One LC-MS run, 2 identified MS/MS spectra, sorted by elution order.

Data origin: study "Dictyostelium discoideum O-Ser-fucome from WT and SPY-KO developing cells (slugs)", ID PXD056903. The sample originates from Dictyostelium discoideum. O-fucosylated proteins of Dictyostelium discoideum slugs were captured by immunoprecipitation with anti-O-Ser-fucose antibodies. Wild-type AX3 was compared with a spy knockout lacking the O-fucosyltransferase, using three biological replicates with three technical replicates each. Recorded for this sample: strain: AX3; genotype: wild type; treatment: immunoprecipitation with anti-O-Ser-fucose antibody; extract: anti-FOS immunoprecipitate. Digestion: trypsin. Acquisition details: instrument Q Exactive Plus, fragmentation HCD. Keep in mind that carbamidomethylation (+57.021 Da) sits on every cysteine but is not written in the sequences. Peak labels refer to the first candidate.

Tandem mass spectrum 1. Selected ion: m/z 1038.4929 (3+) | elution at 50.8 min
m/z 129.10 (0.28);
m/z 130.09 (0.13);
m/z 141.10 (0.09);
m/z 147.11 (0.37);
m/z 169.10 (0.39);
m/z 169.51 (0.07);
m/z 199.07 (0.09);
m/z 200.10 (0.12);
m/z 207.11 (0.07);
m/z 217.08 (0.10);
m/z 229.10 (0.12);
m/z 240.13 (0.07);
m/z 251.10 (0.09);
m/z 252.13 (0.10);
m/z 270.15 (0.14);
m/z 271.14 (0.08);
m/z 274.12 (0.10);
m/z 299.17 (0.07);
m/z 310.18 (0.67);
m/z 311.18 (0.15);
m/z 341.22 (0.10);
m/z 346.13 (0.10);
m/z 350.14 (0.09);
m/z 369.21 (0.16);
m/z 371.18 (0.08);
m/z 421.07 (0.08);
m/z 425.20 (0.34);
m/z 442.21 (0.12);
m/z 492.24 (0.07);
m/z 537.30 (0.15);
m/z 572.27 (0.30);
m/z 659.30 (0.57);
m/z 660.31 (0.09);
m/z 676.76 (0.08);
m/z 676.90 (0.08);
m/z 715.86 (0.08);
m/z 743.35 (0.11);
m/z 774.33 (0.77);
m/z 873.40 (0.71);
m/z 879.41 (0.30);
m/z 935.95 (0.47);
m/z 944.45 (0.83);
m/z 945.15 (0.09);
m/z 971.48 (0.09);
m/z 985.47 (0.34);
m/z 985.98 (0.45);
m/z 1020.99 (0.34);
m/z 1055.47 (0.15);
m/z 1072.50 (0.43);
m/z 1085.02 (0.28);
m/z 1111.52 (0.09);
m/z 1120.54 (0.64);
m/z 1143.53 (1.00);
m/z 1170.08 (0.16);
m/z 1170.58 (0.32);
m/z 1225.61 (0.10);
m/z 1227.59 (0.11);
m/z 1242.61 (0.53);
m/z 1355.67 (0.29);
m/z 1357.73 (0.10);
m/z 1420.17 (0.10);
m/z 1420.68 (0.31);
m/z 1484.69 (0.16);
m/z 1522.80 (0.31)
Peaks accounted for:
m/z 129.10: y1-H2O
m/z 130.09: y1-NH3
m/z 141.10: internal PA-CO
m/z 147.11: y1
m/z 169.10: internal PA
m/z 199.07: internal ES-H2O
m/z 200.10: internal AQ
m/z 217.08: internal ES
m/z 229.10: internal MP
m/z 252.13: internal APT-H2O
m/z 270.15: internal APT
m/z 271.14: internal AQA
m/z 274.12: b3
m/z 299.17: internal VAQ
m/z 310.18: y2
m/z 346.13: internal ESE
m/z 350.14: internal DSF
m/z 369.21: internal PTAV
m/z 371.18: b4
m/z 425.20: y3
m/z 442.21: b5
m/z 537.30: internal PAPTAV
m/z 572.27: y4
m/z 659.30: y5
m/z 774.33: y6
m/z 873.40: y7
m/z 879.41: b17++
m/z 935.95: b18++
m/z 944.45: y8
m/z 985.47: b19++
m/z 985.98: b19++ 13C
m/z 1020.99: b20++
m/z 1055.47: y9-NH3
m/z 1072.50: y9
m/z 1085.02: b21++
m/z 1111.52: b22-H2O++
m/z 1120.54: b22++
m/z 1143.53: y10
m/z 1170.08: b23++
m/z 1170.58: b23++ 13C
m/z 1227.59: b24++
m/z 1242.61: y11
m/z 1355.67: y12
m/z 1420.17: y26++
m/z 1420.68: y26++ 13C
Suggested sequence: AAMPAPTAVKESEESEEIVAQAVDSFDYK as its M+1 isotope, 0.99
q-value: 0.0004
Taxon: Dictyostelium discoideum
Residues the ladder does not order: A1-M3, P6-E17

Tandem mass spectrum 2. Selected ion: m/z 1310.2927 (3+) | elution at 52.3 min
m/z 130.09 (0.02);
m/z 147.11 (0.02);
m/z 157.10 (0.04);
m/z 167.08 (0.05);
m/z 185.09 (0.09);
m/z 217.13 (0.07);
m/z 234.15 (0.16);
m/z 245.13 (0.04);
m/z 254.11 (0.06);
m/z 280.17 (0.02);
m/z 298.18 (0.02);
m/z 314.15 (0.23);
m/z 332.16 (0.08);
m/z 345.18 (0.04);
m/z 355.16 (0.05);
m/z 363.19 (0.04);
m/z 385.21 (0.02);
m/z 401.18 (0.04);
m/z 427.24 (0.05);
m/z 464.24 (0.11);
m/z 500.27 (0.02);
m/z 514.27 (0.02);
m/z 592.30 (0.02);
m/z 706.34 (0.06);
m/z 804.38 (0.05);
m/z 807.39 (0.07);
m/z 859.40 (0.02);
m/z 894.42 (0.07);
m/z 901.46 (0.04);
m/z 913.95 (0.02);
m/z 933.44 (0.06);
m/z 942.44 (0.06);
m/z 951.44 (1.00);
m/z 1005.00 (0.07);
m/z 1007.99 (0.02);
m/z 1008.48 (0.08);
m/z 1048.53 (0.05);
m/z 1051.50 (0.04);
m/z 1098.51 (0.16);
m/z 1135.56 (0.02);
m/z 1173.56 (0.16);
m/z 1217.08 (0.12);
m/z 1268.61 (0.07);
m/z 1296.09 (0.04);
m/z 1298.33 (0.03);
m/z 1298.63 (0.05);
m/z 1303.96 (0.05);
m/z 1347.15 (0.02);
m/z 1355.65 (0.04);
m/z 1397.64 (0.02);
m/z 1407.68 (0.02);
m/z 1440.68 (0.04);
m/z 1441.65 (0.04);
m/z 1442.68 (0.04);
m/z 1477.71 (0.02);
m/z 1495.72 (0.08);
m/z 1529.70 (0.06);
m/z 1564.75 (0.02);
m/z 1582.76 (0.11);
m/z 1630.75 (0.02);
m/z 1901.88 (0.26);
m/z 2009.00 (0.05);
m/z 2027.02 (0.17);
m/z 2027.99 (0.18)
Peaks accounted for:
m/z 130.09: y1-NH3
m/z 147.11: y1
m/z 185.09: b2-H2O
m/z 217.13: internal PF-CO
m/z 234.15: y2
m/z 245.13: internal PF
m/z 280.17: internal PSL-H2O
m/z 298.18: internal PSL
m/z 314.15: internal SPF-H2O
m/z 332.16: internal SPF
m/z 345.18: y3-H2O
m/z 363.19: y3
m/z 385.21: internal PSLS
m/z 464.24: y4
m/z 500.27: b5
m/z 592.30: y5
m/z 706.34: y6
m/z 807.39: y7
m/z 859.40: y17++
m/z 894.42: y8
m/z 901.46: b10
m/z 933.44: y9-H2O
m/z 942.44: y19-H2O++
m/z 951.44: y9
m/z 1007.99: y20++
m/z 1048.53: b11
m/z 1051.50: y21++
m/z 1098.51: y10
m/z 1135.56: b12
m/z 1173.56: y23++
m/z 1217.08: y24++
m/z 1268.61: y12
m/z 1296.09: y26++
m/z 1303.96: prec-H2O+++
m/z 1355.65: y13
m/z 1440.68: y29++
m/z 1442.68: y14
m/z 1477.71: b16-H2O
m/z 1495.72: b16
m/z 1529.70: y15
m/z 1564.75: b17-H2O
m/z 1582.76: b17
m/z 1630.75: y16
m/z 1901.88: y19
m/z 2009.00: b21-H2O
m/z 2027.02: b21
Suggested sequence: TTPSLSSGGLFSTTSASPFSIPSSTSSSGLFGSTNQTESK as its M+1 isotope, 0.99
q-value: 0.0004
Taxon: Dictyostelium discoideum
Residues the ladder does not order: T1-L5, S6-L10, S15-A16, P18-F19, P22-S23, G29-L30